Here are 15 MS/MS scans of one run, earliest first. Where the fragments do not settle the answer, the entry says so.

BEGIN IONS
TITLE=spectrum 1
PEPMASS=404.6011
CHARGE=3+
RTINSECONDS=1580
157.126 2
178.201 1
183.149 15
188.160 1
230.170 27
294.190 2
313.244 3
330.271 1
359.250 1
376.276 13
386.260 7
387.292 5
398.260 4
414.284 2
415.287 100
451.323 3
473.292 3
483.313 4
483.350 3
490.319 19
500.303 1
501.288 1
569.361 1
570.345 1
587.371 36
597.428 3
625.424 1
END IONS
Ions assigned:
376.276 → y1+ +K(+229.16)
490.319 → y2+ +N
587.371 → y3+ +P
294.190 → y3++
415.287 → b2+ +GK(+229.16)
625.424 → b4+ +PI
359.250 → y1-NH3+
473.292 → y2-NH3+
569.361 → y3-H2O+
570.345 → y3-NH3+
398.260 → b2-NH3+
387.292 → a2+
597.428 → a4+
230.170 → whole tag
Best match: GK(+229.16)PIPNK(+229.16) [0.95]
Precursor error: +0.9 ppm | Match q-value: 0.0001 | Protein: Pregnancy zone protein (Pzp, Q61838) | Observed mass: 1210.781 Da | Order not shown by the fragments: G1-K2, P3-I4

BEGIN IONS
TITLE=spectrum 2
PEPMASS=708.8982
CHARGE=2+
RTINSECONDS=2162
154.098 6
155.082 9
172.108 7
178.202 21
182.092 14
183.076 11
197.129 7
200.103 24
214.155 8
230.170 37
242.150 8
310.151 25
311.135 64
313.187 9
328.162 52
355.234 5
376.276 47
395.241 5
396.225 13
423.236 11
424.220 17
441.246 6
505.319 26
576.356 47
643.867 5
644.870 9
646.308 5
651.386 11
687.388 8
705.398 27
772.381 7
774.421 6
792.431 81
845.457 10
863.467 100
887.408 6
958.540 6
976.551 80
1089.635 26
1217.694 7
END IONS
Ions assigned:
376.276 → y1+ +K(+229.16)
505.319 → y2+ +E
576.356 → y3+ +A
705.398 → y4+ +E
792.431 → y5+ +S
863.467 → y6+ +A
976.551 → y7+ +L
1089.635 → y8+ +I
1217.694 → y9+ +Q
644.870 → y10++ +A
200.103 → b2+ +QA
328.162 → b3+ +Q
441.246 → b4+ +I
687.388 → y4-H2O+
774.421 → y5-H2O+
845.457 → y6-H2O+
958.540 → y7-H2O+
182.092 → b2-H2O+
183.076 → b2-NH3+
310.151 → b3-H2O+
311.135 → b3-NH3+
423.236 → b4-H2O+
424.220 → b4-NH3+
172.108 → a2+
214.155 → internal QI-CO
242.150 → internal QI
313.187 → internal AQI
355.234 → internal QIL
230.170 → whole tag
Best match: QAQILASEAEK(+229.16) [0.99]
Precursor error: -0.3 ppm | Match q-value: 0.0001 | Protein: Stomatin-like protein 2, mitochondrial (Stoml2, Q99JB2) | Observed mass: 1415.782 Da | Order not shown by the fragments: none

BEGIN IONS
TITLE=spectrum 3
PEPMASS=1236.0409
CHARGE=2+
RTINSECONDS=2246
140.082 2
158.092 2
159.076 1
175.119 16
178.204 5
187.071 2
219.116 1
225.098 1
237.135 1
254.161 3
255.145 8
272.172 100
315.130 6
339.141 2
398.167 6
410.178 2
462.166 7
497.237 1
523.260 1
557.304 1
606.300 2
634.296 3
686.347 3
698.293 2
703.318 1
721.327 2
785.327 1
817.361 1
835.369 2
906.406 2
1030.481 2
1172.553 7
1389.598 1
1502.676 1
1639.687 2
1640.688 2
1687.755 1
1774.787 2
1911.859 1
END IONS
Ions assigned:
175.119 → y1+ +R
272.172 → y2+ +P
557.304 → y5+ +LGD
686.347 → y6+ +E
1030.481 → y9+ +TQD
187.071 → b2+ +DA
315.130 → b3+ +Q
462.166 → b4+ +M(+15.99)
698.293 → b6+ +VH
785.327 → b7+ +S
158.092 → y1-NH3+
254.161 → y2-H2O+
255.145 → y2-NH3+
835.369 → y15-NH3++
398.167 → b4-CH4SO+
497.237 → b5-CH4SO+
634.296 → b6-CH4SO+
721.327 → b7-CH4SO+
906.406 → b9-CH4SO+
159.076 → a2+
225.098 → internal HS
237.135 → internal VH
339.141 → internal HSN
410.178 → internal HSNA
Best match: DAQM(+15.99)VHSNALNEDTQDELGDPR [0.90]
Precursor error: +0.2 ppm | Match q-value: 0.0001 | Protein: Alpha-2-macroglobulin receptor-associated protein (Lrpap1, P55302) | Observed mass: 2470.067 Da | Order not shown by the fragments: D1-A2, V5-H6, N8-D13, T14-D16, L18-D20

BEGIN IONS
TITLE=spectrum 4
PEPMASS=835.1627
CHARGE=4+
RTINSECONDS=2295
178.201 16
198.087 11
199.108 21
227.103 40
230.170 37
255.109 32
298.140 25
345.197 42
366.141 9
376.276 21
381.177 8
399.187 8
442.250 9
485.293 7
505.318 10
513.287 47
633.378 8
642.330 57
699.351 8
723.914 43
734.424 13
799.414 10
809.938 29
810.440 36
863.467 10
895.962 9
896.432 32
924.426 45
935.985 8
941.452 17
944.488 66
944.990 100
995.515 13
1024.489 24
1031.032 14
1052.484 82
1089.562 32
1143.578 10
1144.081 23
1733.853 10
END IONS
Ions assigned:
376.276 → y1+ +K(+229.16)
505.318 → y2+ +E
633.378 → y3+ +Q
734.424 → y4+ +T
863.467 → y5+ +E
1089.562 → y7+ +PE
723.914 → y8++ +K(+229.16)
809.938 → y10++ +GD
895.962 → y12++ +GD
944.488 → y13++ +P
1143.578 → y17++
345.197 → b1+ +(+229.16)-D
442.250 → b2+ +P
513.287 → b3+ +A
642.330 → b4+ +E
699.351 → b5+ +G
924.426 → b8+ +N(-17.03)GA
1052.484 → b9+ +Q
485.293 → a3+
896.432 → a8+
1024.489 → a9+
199.108 → internal TP
227.103 → internal PE
298.140 → internal PAE
399.187 → internal PEAT
799.414 → internal PGDGDK(+229.16)
230.170 → whole tag
810.440 → y10++ 13C
944.990 → y13++ 13C
1144.081 → y17++ 13C
Best match: (+229.16)-DPAEGN(-17.03)GAQPEATPGDGDK(+229.16)PEETQEK(+229.16) [0.70]
Observed mass: 3336.622 Da

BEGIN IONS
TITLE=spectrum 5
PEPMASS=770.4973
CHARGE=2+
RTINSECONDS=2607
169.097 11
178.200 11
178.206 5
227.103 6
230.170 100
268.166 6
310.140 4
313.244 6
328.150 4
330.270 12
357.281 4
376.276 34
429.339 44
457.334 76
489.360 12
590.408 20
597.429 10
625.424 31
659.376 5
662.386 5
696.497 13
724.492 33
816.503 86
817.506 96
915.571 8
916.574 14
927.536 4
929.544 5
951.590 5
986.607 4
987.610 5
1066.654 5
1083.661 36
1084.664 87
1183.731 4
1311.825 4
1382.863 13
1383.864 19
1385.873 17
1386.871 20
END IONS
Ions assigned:
376.276 → y1+ +K(+229.16)
489.360 → y2+ +L
590.408 → y3+ +T
816.503 → y5+ +PE
915.571 → y6+ +V
986.607 → y7+ +A
1083.661 → y8+ +P
457.334 → b2+ +K(+229.16)V
625.424 → b4+ +PA
724.492 → b5+ +V
330.270 → a1+
429.339 → a2+
597.429 → a4+
696.497 → a5+
169.097 → internal PA
227.103 → internal PE
268.166 → internal VPA
310.140 → internal PET-H2O
328.150 → internal PET
230.170 → whole tag
Best match: K(+229.16)VPAVPETLK(+229.16) [0.85] / (+229.16)-KVPAVPETLK(+229.16) [0.10]
Precursor error: -0.1 ppm | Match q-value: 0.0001 | Protein: Large ribosomal subunit protein uL30 (Rpl7, P14148) | Observed mass: 1538.980 Da | Order not shown by the fragments: K1-V2, P6-E7

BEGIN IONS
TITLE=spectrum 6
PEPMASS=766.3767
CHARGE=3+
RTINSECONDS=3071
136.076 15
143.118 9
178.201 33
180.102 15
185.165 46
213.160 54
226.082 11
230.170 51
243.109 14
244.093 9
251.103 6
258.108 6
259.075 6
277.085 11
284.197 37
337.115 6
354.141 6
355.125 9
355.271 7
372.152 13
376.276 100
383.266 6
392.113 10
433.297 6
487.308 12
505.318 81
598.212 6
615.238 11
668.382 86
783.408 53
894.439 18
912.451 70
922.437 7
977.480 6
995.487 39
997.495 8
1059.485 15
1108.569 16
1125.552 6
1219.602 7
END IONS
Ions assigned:
376.276 → y1+ +K(+229.16)
505.318 → y2+ +E
668.382 → y3+ +Y
783.408 → y4+ +D
912.451 → y5+ +E
1059.485 → y6+ +M(+15.99)
213.160 → b2+ +VL
284.197 → b3+ +A
383.266 → b4+ +V
997.495 → b9+
1125.552 → b10+ +Q
487.308 → y2-H2O+
894.439 → y5-H2O+
995.487 → y6-CH4SO+
1108.569 → y7-CH4SO+
185.165 → a2+
355.271 → a4+
226.082 → internal EN-H2O
243.109 → internal NQ
244.093 → internal EN
258.108 → internal QE
259.075 → internal M(+15.99)E-H2O
277.085 → internal M(+15.99)E
354.141 → internal NQE-H2O
372.152 → internal NQE
392.113 → internal M(+15.99)ED
136.076 → imm(Y)
230.170 → whole tag
Best match: VLAVNQENEQLM(+15.99)EDYEK(+229.16) [0.99]
Precursor error: -0.6 ppm | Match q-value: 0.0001 | Protein: Alpha-actinin-1 (Actn1, Q7TPR4) | Observed mass: 2296.108 Da | Order not shown by the fragments: V1-L2, N5-E9

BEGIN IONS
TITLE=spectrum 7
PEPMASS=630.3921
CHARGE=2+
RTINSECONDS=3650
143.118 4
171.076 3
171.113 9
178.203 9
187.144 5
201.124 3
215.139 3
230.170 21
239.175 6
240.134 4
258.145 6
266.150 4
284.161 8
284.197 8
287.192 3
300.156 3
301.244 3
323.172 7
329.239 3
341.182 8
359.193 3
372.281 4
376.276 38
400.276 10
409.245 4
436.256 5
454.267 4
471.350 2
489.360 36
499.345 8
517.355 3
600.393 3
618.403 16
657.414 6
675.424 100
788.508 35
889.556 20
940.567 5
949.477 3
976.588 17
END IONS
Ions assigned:
376.276 → y1+ +K(+229.16)
489.360 → y2+ +L
618.403 → y3+ +E
675.424 → y4+ +G
788.508 → y5+ +L
889.556 → y6+ +T
976.588 → y7+ +S
171.113 → b2+ +LG
284.197 → b3+ +L
471.350 → y2-H2O+
600.393 → y3-H2O+
657.414 → y4-H2O+
454.267 → b5-H2O+
143.118 → a2+
187.144 → internal TL-CO
201.124 → internal LS
215.139 → internal TL
240.134 → internal GLS-H2O
258.145 → internal GLS
300.156 → internal LGE
359.193 → internal GLST
230.170 → whole tag
Best match: LGLSTLGELK(+229.16) [0.99]
Precursor error: -0.2 ppm | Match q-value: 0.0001 | Protein: Tumor protein D54 (Tpd52l2, Q9CYZ2) | Observed mass: 1258.770 Da | Order not shown by the fragments: L1-G2

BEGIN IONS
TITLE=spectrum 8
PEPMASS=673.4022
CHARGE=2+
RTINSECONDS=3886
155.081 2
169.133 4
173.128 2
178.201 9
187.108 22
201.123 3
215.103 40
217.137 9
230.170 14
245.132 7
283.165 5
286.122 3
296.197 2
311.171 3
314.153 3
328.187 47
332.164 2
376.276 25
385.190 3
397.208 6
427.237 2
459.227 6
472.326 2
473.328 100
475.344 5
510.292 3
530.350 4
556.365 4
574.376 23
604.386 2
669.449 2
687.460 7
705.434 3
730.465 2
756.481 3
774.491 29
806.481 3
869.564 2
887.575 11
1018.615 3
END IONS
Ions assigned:
376.276 → y1+ +K(+229.16)
473.328 → y2+ +P
574.376 → y3+ +T
687.460 → y4+ +L
774.491 → y5+ +S
887.575 → y6+ +I
1018.615 → y7+ +M
215.103 → b2+ +DV
328.187 → b3+ +L
459.227 → b4+ +M
556.365 → y3-H2O+
669.449 → y4-H2O+
756.481 → y5-H2O+
869.564 → y6-H2O+
187.108 → a2+
173.128 → internal IS-CO
201.123 → internal IS
217.137 → internal LM-CO
245.132 → internal LM
314.153 → internal MIS-H2O
332.164 → internal MIS
230.170 → whole tag
Best match: DVLMISLTPK(+229.16) [0.99]
Precursor error: +0.7 ppm | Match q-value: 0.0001 | Observed mass: 1344.790 Da | Order not shown by the fragments: D1-V2

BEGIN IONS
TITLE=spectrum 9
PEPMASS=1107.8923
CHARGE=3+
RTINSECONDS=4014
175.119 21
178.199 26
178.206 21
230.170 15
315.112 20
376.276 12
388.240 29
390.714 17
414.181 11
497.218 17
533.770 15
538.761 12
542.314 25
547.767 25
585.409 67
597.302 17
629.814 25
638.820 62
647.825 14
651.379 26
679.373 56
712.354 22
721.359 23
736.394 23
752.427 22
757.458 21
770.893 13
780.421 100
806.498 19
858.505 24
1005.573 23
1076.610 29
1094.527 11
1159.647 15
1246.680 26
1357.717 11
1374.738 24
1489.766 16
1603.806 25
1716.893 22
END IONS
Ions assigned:
175.119 → y1+ +R
585.409 → y5+
757.458 → y7+ +GD
858.505 → y8+ +T
1005.573 → y9+ +F
1076.610 → y10+ +A
388.240 → b2+ +(+229.16)-AS
542.314 → b4+ +PG
679.373 → b5+ +H
780.421 → b6+ +T
390.714 → b6++
1094.527 → b9+ +PGC(+57.02)
547.767 → b9++
597.302 → b10++ +V
647.825 → b11++ +T
721.359 → b12++ +F
770.893 → b13++ +V
1159.647 → y11-CH4SO+
1246.680 → y12-CH4SO+
1374.738 → y13-CH4SO+
1489.766 → y14-CH4SO+
1603.806 → y15-CH4SO+
1716.893 → y16-CH4SO+
538.761 → b9-H2O++
638.820 → b11-H2O++
712.354 → b12-H2O++
651.379 → a5+
752.427 → a6+
315.112 → internal PGC(+57.02)
414.181 → internal PGC(+57.02)V
230.170 → whole tag
Best match: (+229.16)-ASPGHTPGC(+57.02)VTFVLNDQSM(+15.99)AFTGDALLIR isolated at M+1 [0.98]
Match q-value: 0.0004 | Protein: Persulfide dioxygenase ETHE1, mitochondrial (Ethe1, Q9DCM0) | Observed mass: 3320.655 Da (M+1 peak) | Order not shown by the fragments: A1-S2, P3-G4, P7-C9, L14-M19, G23-D24, A25-I28

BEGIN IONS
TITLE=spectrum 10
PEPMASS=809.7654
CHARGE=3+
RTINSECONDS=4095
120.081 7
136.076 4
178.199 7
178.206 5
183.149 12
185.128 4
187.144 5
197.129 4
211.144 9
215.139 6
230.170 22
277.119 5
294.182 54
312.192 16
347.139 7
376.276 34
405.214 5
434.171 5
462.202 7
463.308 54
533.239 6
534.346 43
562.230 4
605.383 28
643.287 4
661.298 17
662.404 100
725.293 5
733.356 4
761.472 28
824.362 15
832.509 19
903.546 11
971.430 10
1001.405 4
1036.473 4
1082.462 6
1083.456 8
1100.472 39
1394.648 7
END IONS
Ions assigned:
376.276 → y1+ +K(+229.16)
463.308 → y2+ +S
534.346 → y3+ +A
605.383 → y4+ +A
662.404 → y5+ +G
761.472 → y6+ +V
832.509 → y7+ +A
903.546 → y8+ +A
462.202 → b4+
533.239 → b5+ +A
661.298 → b6+ +Q
824.362 → b7+ +Y
971.430 → b8+ +F
1100.472 → b9+ +E
643.287 → b6-H2O+
1036.473 → b9-CH4SO+
1082.462 → b9-H2O+
1083.456 → b9-NH3+
183.149 → internal PL-CO
185.128 → internal LA
187.144 → internal LT-CO
197.129 → internal LT-H2O
211.144 → internal PL
215.139 → internal LT
277.119 → internal FE
294.182 → internal PLT-H2O
312.192 → internal PLT
347.139 → internal QM(+15.99)A
434.171 → internal SQM(+15.99)A
120.081 → imm(F)
136.076 → imm(Y)
230.170 → whole tag
Best match: VSQM(+15.99)AQYFEPLTLAAVGAASK(+229.16) [0.99]
Precursor error: +1.0 ppm | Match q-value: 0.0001 | Protein: Talin-1 (Tln1, P26039) | Observed mass: 2426.274 Da | Order not shown by the fragments: V1-M4, P10-L13

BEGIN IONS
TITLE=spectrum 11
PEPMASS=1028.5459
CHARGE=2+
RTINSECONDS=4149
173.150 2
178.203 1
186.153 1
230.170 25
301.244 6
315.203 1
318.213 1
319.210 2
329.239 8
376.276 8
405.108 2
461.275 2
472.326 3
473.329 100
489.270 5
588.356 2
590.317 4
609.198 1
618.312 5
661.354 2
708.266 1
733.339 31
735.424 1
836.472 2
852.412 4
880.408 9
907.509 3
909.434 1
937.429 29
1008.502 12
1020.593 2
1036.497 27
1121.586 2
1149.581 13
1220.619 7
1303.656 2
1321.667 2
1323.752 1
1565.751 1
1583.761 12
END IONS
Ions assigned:
376.276 → y1+ +K(+229.16)
473.329 → y2+ +P
588.356 → y3+ +D
735.424 → y4+ +F
836.472 → y5+ +T
907.509 → y6+ +A
1020.593 → y7+ +I
1323.752 → y10+ +FGV
329.239 → b1+ +(+229.16)-V
489.270 → b2+ +C(+57.02)
618.312 → b3+ +E
733.339 → b4+ +D
880.408 → b5+ +F
937.429 → b6+ +G
1036.497 → b7+ +V
1149.581 → b8+ +I
1220.619 → b9+ +A
1321.667 → b10+ +T
1583.761 → b12+ +FD
1303.656 → b10-H2O+
1565.751 → b12-H2O+
301.244 → a1+
461.275 → a2+
590.317 → a3+
852.412 → a5+
909.434 → a6+
1008.502 → a7+
1121.586 → a8+
405.108 → internal C(+57.02)ED
230.170 → whole tag
Best match: (+229.16)-VC(+57.02)EDFGVIATFDPK(+229.16) [0.99]
Precursor error: +1.0 ppm | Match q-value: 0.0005 | Observed mass: 2055.077 Da | Order not shown by the fragments: none

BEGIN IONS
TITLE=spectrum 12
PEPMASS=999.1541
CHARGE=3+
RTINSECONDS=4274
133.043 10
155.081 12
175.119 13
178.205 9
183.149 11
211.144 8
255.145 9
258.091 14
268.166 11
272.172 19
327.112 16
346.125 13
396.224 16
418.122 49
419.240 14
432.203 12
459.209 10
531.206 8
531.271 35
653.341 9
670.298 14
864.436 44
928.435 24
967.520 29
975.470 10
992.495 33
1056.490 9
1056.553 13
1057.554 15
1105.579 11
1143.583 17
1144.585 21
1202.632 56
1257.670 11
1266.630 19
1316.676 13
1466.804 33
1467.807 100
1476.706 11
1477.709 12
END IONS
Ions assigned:
175.119 → y1+ +R
272.172 → y2+ +P
419.240 → y3+ +F
653.341 → y5+ +YA
928.435 → y8+ +GAM(+15.99)
1056.490 → y9+ +Q
1266.630 → y11+ +PL
459.209 → b4+
255.145 → y2-NH3+
864.436 → y8-CH4SO+
992.495 → y9-CH4SO+
1105.579 → y10-CH4SO+
1202.632 → y11-CH4SO+
1316.676 → y12-CH4SO+
1476.706 → y13-CH4SO+
133.043 → imm(C(cam))
1477.709 → y13-CH4SO+ 13C
Best match: LTEDLFNQVPGIQC(+57.02)NPLQGAM(+15.99)YAFPR [0.90]
Precursor error: +1.2 ppm | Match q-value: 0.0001 | Protein: Alanine aminotransferase 2 (Gpt2, Q8BGT5) | Observed mass: 2994.440 Da | Order not shown by the fragments: L1-D4, L5-N15, P16-L17, G19-M21, Y22-A23

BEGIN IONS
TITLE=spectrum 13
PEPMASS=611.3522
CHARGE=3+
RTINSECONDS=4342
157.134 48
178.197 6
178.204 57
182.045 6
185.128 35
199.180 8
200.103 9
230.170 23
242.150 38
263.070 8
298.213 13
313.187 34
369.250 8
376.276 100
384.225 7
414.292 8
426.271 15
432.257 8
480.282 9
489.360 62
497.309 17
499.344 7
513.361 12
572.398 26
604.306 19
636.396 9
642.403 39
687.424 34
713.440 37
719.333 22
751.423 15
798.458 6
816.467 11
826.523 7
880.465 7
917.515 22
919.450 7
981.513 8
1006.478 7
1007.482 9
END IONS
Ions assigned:
376.276 → y1+ +K(+229.16)
489.360 → y2+ +L
636.396 → y3+ +M(+15.99)
751.423 → y4+ +D
880.465 → y5+ +E
981.513 → y6+ +T
185.128 → b2+ +AL
298.213 → b3+ +L
426.271 → b4+ +Q
497.309 → b5+ +A
572.398 → y3-CH4SO+
687.424 → y4-CH4SO+
816.467 → y5-CH4SO+
917.515 → y6-CH4SO+
480.282 → b5-NH3+
157.134 → a2+
200.103 → internal QA
242.150 → internal LQ
263.070 → internal DM(+15.99)
313.187 → internal LQA
230.170 → whole tag
Best match: ALLQAILQTEDM(+15.99)LK(+229.16) [0.99]
Precursor error: +1.1 ppm | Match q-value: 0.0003 | Protein: Desmoplakin (Dsp, E9Q557) | Observed mass: 1831.035 Da | Order not shown by the fragments: A1-L2, I6-Q8

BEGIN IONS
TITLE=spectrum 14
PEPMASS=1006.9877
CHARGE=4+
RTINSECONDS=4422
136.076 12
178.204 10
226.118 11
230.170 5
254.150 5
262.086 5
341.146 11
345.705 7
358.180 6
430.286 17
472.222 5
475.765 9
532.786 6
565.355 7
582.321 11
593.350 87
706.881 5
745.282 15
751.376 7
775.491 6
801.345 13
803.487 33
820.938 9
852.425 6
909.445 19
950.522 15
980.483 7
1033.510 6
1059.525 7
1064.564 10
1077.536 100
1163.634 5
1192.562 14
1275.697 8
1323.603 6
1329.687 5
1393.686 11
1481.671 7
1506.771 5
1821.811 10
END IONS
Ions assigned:
751.376 → y6+
852.425 → y7+ +T
909.445 → y8+ +G
980.483 → y9+ +A
1077.536 → y10+ +P
1192.562 → y11+ +D
1323.603 → y12+ +M
1481.671 → y14+ +GT
1821.811 → y17+ +PQD
430.286 → b2+ +(+229.16)-SL
593.350 → b3+ +Y
803.487 → b5+ +PL
950.522 → b6+ +M(+15.99)
1064.564 → b7+ +N
1163.634 → b8+ +V
1393.686 → b10+ +DD
1506.771 → b11+ +L
1059.525 → y10-H2O+
1329.687 → b10-CH4SO+
565.355 → a3+
775.491 → a5+
226.118 → internal PQ
262.086 → internal M(+15.99)N
341.146 → internal PQD
358.180 → internal PLM(+15.99)
472.222 → internal PLM(+15.99)N
136.076 → imm(Y)
230.170 → whole tag
Best match: (+229.16)-SLYPLM(+15.99)NVDDLYGTLYVPQDGTMDPAGTC(+57.02)TTLTR isolated at M+1 [0.99]
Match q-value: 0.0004 | Protein: Sarcosine dehydrogenase, mitochondrial (Sardh, Q99LB7) | Observed mass: 4023.922 Da (M+1 peak) | Order not shown by the fragments: S1-L2, P4-L5, Y12-V17, P18-D20, G21-T22, C29-R34

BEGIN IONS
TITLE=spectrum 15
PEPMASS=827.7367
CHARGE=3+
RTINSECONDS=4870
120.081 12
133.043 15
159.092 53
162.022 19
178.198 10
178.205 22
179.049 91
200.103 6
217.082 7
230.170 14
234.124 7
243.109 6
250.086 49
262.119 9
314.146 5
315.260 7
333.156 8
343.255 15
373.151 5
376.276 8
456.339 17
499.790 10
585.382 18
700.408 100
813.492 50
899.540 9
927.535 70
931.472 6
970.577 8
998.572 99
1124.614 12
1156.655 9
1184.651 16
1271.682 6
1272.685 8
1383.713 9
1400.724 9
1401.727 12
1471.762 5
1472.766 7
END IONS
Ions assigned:
179.049 → y1+ +C(+57.02)
250.086 → y2+ +A
343.255 → b1+ +(+229.16)-I
456.339 → b2+ +L
585.382 → b3+ +E
700.408 → b4+ +D
813.492 → b5+ +L
927.535 → b6+ +N
998.572 → b7+ +A
1184.651 → b8+ +W
1271.682 → b9+ +S
1400.724 → b10+ +E
1471.762 → b11+ +A
315.260 → a1+
899.540 → a6+
970.577 → a7+
1156.655 → a8+
200.103 → internal AQ
217.082 → internal SE
234.124 → internal NF-CO
243.109 → internal QN
262.119 → internal NF
314.146 → internal AQN
333.156 → internal NFA
120.081 → imm(F)
133.043 → imm(C(cam))
159.092 → imm(W)
230.170 → whole tag
1272.685 → b9+ 13C
1401.727 → b10+ 13C
1472.766 → b11+ 13C
Best match: (+229.16)-ILEDLNAWSEAQNFANSVAC(+57.02) [0.99]
Precursor error: +1.5 ppm | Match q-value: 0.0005 | Protein: Carboxylesterase 3A (Ces3a, Q63880) | Observed mass: 2480.188 Da | Order not shown by the fragments: Q12-V18

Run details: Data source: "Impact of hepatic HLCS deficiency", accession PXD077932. The sample comes from Mus musculus. Study of how liver-specific loss of the biotin ligase Hlcs, which removes all biotin-dependent carboxylation, changes the liver proteome. Livers of 24 h fasted Hlcs floxed mice injected with eGFP (control) or iCre virus were pooled in one TMT 10-plex set and fractionated into 24 fractions. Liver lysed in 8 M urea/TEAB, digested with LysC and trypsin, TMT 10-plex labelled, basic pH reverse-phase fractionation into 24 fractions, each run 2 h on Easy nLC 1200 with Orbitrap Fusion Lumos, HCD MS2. The enzyme used for digestion was trypsin. Data were collected with HCD fragmentation on Orbitrap Fusion Lumos.